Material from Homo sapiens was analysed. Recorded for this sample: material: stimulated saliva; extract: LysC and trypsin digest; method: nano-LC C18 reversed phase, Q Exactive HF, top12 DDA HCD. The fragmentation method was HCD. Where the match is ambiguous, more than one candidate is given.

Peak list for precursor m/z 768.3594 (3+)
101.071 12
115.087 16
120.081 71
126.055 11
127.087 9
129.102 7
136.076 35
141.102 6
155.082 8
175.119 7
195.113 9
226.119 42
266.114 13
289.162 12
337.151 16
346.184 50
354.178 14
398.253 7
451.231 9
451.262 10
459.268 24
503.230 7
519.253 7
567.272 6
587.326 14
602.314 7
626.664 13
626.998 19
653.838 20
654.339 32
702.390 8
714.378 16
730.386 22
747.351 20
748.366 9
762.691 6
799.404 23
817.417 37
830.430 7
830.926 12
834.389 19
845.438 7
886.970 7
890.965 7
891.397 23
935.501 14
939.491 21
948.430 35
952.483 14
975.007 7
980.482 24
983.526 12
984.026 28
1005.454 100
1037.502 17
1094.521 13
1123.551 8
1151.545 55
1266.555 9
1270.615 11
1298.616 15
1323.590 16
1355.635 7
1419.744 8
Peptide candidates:
* RLQSSSASYGGGFGGGSC[Carbamidomethyl]QLGGGR | almost certain, 99%
PTMs: carbamidomethylation on C18
Precursor error: +2.4 ppm
Measured neutral mass: 2302.056 Da
Order taken from the database: R1-Q3, S4-A7
Annotation:
m/z 101.071: immonium Q
m/z 120.081: immonium F
m/z 127.087: b2-NH3(2+)
m/z 136.076: immonium Y
m/z 175.119: y1
m/z 289.162: y3
m/z 346.184: y4
m/z 398.253: b3
m/z 459.268: y5
m/z 503.230: y11(2+)
m/z 519.253: b10(2+)
m/z 567.272: b12-H2O(2+)
m/z 587.326: y6
m/z 702.390: a7
m/z 730.386: b7
m/z 747.351: y7
m/z 799.404: b8-H2O
m/z 817.417: b8
m/z 834.389: y8
m/z 948.430: y10
m/z 952.483: a9
m/z 980.482: b9
m/z 1005.454: y11
m/z 1037.502: b10
m/z 1094.521: b11
m/z 1123.551: a12
m/z 1151.545: b12
m/z 1266.555: y14
m/z 1270.615: a13
m/z 1298.616: b13
m/z 1323.590: y15
m/z 1355.635: b14